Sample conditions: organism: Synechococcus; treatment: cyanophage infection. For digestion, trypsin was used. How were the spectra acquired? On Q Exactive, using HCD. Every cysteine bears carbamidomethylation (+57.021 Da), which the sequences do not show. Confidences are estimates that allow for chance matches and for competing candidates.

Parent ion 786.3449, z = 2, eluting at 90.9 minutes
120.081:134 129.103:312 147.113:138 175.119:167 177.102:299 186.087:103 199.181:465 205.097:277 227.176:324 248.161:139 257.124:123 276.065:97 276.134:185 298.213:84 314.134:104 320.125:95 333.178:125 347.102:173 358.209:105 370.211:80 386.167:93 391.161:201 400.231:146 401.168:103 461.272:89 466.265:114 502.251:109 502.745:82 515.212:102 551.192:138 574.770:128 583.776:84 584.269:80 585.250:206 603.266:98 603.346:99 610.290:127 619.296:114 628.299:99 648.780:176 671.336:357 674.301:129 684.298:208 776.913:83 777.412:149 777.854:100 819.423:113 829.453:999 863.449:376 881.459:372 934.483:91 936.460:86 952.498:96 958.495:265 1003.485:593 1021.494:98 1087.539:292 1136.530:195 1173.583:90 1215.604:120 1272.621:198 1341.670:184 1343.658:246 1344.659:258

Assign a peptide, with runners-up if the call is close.
GFACDW[Oxidation]TDAAKGEK
How sure: 0.90

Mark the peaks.
1003.485 [y9-H2O]; 129.103 [y1-H2O]; 177.102 [a2]; 205.097 [b2]; 684.298 [y12++]; 1136.530 [y10]; 276.134 [b3]; 347.102 [int ACD]; 551.192 [b5]; 147.113 [y1]; 120.081 [imm(F)]; 333.178 [y3]; 819.423 [y8]; 502.251 [y9-H2O++]; 603.346 [y6]; 1021.494 [y9]; 461.272 [y4]

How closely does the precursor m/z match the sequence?
theoretical_mz=786.3434; error=+1.9 ppm.